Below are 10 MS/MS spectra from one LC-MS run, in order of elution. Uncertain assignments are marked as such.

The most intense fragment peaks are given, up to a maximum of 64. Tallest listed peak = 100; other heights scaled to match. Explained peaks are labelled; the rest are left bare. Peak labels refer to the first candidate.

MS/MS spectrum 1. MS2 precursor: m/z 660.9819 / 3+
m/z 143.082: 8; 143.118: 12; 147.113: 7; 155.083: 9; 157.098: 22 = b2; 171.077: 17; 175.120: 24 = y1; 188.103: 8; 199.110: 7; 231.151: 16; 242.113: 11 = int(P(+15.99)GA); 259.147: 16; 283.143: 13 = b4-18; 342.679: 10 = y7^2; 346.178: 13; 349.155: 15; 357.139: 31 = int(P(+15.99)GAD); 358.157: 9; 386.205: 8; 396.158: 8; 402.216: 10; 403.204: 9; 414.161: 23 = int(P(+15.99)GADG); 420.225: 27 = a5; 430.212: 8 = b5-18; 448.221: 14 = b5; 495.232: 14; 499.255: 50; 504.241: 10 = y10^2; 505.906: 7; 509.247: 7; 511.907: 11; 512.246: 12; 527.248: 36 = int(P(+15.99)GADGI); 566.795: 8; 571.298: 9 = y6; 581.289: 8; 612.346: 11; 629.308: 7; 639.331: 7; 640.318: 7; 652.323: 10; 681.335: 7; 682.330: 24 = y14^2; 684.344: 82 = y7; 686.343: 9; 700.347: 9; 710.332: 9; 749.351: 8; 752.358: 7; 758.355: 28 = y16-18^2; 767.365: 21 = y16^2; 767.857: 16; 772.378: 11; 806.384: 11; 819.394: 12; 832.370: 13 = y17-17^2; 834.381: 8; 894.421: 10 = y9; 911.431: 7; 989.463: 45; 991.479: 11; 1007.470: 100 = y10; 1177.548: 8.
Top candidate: GVSGFP(+15.99)GADGIP(+15.99)GH(+15.99)P(+15.99)GQGGPR
Certainty: very low

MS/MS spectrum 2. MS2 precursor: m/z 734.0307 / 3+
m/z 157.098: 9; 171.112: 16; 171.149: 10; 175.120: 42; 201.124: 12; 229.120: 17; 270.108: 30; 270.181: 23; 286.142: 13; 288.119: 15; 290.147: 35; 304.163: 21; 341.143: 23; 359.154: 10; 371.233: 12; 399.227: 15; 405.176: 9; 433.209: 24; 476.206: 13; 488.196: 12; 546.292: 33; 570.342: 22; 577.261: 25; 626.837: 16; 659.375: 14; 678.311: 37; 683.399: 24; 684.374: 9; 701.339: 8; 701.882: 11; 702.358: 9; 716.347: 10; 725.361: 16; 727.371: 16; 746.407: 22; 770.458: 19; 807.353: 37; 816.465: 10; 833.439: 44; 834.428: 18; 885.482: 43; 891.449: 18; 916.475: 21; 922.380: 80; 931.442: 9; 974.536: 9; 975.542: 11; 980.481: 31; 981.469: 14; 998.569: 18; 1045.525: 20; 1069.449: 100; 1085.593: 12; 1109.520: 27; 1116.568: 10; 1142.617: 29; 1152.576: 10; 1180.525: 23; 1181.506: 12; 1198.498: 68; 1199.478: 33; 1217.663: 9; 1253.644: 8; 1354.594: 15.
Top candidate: no confident match

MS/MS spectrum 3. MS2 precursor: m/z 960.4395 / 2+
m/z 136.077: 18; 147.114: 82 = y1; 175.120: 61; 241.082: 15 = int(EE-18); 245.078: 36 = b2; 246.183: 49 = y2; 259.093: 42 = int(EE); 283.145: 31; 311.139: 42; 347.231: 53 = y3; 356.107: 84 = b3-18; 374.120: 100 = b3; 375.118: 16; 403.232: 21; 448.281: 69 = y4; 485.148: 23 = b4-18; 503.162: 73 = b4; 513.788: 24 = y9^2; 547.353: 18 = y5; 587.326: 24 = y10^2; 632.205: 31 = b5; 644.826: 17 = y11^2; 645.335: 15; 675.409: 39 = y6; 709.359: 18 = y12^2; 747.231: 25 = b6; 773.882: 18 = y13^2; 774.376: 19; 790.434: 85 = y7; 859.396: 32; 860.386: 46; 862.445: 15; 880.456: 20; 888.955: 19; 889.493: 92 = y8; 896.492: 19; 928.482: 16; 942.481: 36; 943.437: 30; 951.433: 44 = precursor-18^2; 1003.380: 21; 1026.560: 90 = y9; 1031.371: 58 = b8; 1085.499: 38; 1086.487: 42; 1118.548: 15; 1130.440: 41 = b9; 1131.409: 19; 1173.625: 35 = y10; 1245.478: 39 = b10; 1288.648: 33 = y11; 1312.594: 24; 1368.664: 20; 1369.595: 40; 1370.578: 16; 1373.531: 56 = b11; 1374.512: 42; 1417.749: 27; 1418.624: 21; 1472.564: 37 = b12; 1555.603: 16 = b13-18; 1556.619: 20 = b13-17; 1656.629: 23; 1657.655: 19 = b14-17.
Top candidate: (+27.99)-DTEEEDFHVDQVTTVK
Certainty: fairly high
Molecular formula: C81H122N20O34
Calculated mass: 1918.8432 Da
Mass error: +11.0 ppm
Bonds covered: 14 of 15
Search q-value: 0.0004
Order taken from the database: D1-T2

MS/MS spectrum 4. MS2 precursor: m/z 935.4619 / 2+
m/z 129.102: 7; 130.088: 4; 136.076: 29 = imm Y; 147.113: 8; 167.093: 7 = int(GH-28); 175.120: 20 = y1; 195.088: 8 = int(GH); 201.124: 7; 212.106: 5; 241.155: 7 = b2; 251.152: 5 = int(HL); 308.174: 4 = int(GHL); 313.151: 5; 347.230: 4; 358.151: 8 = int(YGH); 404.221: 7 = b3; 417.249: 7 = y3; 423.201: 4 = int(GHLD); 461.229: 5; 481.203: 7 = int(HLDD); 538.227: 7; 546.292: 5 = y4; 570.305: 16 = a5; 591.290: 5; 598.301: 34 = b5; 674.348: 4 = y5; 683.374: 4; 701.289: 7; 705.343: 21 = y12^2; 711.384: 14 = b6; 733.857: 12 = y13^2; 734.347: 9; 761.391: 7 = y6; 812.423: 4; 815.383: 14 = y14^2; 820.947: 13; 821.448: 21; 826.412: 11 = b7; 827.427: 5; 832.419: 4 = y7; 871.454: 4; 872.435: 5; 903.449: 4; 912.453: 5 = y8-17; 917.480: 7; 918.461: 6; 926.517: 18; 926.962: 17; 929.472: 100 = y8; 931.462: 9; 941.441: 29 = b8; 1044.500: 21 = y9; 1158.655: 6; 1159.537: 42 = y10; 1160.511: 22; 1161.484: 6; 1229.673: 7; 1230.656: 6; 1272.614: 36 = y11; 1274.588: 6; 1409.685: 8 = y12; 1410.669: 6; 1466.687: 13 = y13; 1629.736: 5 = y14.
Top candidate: (+27.99)-IVYGHLDDPASQEIER
Certainty: fairly high
Molecular formula: C81H124N22O29
Calculated mass: 1868.8905 Da
Mass error: +10.0 ppm
Bonds covered: 13 of 15
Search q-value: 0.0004
Order taken from the database: I1-V2, I14-E15

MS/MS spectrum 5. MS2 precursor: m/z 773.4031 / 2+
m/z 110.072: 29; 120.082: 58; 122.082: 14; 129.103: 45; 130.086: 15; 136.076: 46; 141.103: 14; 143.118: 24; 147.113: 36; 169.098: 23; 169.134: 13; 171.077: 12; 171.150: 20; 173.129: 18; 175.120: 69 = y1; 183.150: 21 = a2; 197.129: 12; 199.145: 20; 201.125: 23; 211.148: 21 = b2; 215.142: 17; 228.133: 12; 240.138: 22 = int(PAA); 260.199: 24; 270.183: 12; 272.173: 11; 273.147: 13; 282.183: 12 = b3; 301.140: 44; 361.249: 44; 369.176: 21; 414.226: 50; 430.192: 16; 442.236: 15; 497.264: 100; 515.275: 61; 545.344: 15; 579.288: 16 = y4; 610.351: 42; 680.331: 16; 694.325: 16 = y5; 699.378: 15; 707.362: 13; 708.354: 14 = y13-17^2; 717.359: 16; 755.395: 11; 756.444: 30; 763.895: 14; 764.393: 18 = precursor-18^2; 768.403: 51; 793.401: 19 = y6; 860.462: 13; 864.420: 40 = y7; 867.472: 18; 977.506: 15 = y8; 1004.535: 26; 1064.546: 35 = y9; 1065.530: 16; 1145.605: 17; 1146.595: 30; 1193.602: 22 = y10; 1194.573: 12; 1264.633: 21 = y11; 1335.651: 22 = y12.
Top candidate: LPAAESLAVDW(+31.99)VSR
Certainty: fairly high
Molecular formula: C68H108N18O23
Calculated mass: 1544.7835 Da
Mass error: +5.3 ppm
Bonds covered: 10 of 13
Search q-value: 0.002
Order taken from the database: L1-P2, W11-S13

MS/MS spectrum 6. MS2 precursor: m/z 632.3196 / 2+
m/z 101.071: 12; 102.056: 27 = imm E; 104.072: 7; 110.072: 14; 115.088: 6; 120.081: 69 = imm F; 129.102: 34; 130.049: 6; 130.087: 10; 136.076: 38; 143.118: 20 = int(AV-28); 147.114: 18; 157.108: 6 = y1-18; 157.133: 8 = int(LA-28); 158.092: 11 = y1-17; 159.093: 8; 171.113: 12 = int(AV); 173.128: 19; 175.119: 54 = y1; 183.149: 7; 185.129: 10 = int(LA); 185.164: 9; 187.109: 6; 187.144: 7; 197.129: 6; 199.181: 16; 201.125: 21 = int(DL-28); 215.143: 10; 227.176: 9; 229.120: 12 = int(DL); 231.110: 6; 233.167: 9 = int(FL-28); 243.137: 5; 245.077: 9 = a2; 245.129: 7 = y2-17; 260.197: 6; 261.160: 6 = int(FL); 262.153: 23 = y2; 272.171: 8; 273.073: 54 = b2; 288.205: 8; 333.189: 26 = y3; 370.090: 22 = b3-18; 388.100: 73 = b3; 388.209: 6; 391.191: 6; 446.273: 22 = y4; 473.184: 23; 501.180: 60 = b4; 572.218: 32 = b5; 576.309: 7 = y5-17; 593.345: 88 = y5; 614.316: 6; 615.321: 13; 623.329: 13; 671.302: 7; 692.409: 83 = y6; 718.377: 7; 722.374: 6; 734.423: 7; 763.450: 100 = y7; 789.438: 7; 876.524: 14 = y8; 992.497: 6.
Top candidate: (+27.99)-DEDLAVFLASR
Certainty: fairly high
Molecular formula: C55H86N14O20
Calculated mass: 1262.6143 Da
Mass error: +8.2 ppm
Bonds covered: 9 of 10
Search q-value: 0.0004
Order taken from the database: D1-E2

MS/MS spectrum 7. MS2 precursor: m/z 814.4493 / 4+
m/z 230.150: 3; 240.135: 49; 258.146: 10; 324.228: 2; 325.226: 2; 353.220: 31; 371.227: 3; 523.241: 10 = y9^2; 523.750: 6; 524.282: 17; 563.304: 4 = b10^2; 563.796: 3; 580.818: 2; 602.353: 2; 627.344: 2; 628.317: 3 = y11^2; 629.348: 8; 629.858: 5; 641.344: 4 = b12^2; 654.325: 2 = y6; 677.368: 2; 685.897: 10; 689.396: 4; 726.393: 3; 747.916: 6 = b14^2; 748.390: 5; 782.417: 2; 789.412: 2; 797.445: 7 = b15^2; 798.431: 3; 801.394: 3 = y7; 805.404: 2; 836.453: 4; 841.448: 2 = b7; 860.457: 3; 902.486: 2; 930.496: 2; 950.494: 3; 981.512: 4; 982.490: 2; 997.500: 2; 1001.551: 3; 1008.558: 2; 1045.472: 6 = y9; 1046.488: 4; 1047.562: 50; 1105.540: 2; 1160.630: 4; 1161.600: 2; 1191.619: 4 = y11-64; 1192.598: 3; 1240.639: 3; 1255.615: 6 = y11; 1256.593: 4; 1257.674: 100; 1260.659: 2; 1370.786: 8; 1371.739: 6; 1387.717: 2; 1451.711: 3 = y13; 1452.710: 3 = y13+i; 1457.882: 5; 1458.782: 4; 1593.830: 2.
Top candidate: K(+14.02)YAHLVDVGQVGVNVPIPVPLPM(+15.99)FSFTGSR
Certainty: very low
Runners-up: KYAHLVD(+14.02)VGQVGVNVPIPVPLPM(+15.99)FSFTGSR, very low
Localization is not certain.

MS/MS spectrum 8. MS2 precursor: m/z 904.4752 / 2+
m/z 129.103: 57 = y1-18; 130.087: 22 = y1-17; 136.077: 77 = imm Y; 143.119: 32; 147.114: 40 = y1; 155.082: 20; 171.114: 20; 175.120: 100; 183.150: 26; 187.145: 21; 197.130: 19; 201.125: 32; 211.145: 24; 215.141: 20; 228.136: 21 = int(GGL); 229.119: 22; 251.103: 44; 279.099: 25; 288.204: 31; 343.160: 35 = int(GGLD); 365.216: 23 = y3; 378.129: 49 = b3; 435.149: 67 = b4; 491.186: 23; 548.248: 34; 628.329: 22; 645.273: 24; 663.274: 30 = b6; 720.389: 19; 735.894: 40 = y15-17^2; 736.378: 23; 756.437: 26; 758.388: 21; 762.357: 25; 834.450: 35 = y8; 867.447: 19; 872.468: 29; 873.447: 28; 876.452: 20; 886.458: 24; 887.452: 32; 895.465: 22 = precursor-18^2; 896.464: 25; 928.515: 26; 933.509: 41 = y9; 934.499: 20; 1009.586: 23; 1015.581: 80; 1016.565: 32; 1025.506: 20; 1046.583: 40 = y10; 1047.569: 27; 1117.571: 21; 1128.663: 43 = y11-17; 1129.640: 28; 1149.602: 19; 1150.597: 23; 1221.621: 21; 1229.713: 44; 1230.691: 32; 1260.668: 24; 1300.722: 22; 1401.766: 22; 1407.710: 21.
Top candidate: (+27.99)-EYGGLDVLVNNAGIAFK
Certainty: fairly high
Molecular formula: C82H126N20O26
Calculated mass: 1806.9152 Da
Mass error: +11.4 ppm
Bonds covered: 8 of 16
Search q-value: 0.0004
Order taken from the database: E1-G3, L5-D6, N10-I14, A15-F16

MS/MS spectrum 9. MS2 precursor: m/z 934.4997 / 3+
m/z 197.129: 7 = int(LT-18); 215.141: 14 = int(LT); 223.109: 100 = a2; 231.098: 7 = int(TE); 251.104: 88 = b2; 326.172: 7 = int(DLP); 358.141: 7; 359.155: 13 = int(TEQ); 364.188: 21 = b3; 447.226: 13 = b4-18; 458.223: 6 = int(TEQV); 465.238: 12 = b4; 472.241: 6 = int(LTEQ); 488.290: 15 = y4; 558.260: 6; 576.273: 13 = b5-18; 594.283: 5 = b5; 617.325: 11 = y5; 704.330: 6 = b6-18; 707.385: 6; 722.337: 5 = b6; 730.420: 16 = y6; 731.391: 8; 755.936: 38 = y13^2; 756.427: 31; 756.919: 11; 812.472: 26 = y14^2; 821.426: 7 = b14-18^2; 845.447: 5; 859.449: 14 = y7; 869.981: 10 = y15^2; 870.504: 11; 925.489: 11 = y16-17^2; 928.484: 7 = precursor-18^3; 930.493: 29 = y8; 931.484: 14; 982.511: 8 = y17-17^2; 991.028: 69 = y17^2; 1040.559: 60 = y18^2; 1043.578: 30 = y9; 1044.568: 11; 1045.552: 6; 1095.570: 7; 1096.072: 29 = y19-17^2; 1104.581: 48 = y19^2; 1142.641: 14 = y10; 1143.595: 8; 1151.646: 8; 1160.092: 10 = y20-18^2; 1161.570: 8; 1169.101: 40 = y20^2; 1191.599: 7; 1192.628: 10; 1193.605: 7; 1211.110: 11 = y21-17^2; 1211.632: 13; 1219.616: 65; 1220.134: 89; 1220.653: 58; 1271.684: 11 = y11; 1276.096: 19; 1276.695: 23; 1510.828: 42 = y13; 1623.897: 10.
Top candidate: SYLTEQVNQDLPK(+14.02)EVLAELEALER
Certainty: fairly high
Molecular formula: C123H201N31O43
Calculated mass: 2800.4495 Da
Mass error: +9.9 ppm
Bonds covered: 17 of 23
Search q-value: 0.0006
Order taken from the database: S1-Y2, N8-Q9, P12-K13, A21-R24

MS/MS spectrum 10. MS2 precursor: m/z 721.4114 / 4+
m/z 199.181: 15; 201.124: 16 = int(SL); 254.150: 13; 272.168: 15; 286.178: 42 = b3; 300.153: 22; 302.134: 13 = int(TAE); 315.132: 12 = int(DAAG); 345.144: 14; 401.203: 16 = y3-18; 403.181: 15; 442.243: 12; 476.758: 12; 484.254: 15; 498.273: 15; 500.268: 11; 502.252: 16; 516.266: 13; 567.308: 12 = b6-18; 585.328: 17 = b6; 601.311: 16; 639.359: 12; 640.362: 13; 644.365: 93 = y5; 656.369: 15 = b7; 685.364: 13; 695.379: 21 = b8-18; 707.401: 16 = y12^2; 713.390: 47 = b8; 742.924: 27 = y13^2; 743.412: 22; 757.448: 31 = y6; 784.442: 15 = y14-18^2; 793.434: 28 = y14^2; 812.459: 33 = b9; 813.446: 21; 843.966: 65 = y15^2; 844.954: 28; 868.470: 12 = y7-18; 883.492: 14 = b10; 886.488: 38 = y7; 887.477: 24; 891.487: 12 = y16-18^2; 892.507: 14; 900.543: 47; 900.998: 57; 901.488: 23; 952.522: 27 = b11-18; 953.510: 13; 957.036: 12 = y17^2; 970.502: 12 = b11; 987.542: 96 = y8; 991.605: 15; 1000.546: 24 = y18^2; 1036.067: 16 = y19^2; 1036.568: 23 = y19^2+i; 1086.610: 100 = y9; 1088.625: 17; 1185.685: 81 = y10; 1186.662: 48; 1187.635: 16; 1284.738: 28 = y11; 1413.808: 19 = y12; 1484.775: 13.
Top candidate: TALLDAAGVASLLTTAEVVVTEIPKEE(+14.02)K
Certainty: very low
Runners-up: TALLDAAGVASLLTTAEVVVTEIPK(+14.02)EEK, very low; TALLDAAGVASLLTTAEVVVTEIPKE(+14.02)EK, very low; TALLDAAGVASLLTTAEVVVTEIPKEEK(+14.02), very low
Localization is not certain.

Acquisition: Source organism: Homo sapiens. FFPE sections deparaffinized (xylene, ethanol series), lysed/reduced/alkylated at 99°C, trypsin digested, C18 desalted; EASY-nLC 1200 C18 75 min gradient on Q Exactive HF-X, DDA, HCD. Conditions of this sample: material: kidney biopsy, formalin-fixed paraffin-embedded; clinical group: focal segmental glomerulosclerosis (children). The enzyme used for digestion was trypsin. Fragmented using HCD.